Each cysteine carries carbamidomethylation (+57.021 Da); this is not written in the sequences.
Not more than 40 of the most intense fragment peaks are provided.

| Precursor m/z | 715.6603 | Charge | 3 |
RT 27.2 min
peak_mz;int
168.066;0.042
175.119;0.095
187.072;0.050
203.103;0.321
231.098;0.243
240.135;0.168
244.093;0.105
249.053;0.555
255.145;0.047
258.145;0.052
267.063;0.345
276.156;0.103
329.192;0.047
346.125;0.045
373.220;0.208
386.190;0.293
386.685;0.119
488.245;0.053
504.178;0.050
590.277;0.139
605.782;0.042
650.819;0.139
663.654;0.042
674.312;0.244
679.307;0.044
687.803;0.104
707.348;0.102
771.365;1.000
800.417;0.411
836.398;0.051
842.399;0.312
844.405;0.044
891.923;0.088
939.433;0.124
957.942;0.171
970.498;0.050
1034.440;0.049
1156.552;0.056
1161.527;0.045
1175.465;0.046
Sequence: TEDQEEKEGEKAPGEDTPR (secure)
Calculated monoisotopic mass: 2143.9505 Da
Explained intensity: 63%
Backbone bonds with an ion: 12 of 18
Source protein: ADP-ribose glycohydrolase MACROD2 (MACROD2, A1Z1Q3)
Residues: 374-392
Protein's organism: Homo sapiens
Interpreted peaks: 175.119 y(1) +R, 373.220 y(3) +TP, 488.245 y(4) +D, 674.312 y(6) +GE, 771.365 y(7) +P, 386.190 y(7)(2+), 842.399 y(8) +A, 970.498 y(9) +K, 1156.552 y(11) +GE, 707.348 y(13)(2+) +KE, 836.398 y(15)(2+) +EE, 957.942 y(17)(2+) +DQ, 231.098 b(2) +TE, 346.125 b(3) +D, 1175.465 b(10), 687.803 b(12)(2+) +KA, 255.145 y(2)-17, 891.923 y(16)-17(2+), 203.103 a(2), 187.072 internal-EG, 240.135 internal-EK-18, 244.093 internal-DQ, 258.145 internal-EK

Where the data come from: The analysed material came from Homo sapiens. Sample details: material: colon mucosa biopsy (sigmoid); clinical group: healthy control; method: nanoLC C18, Q Exactive Plus, positive DDA, label-free. The experiment used HCD for fragmentation.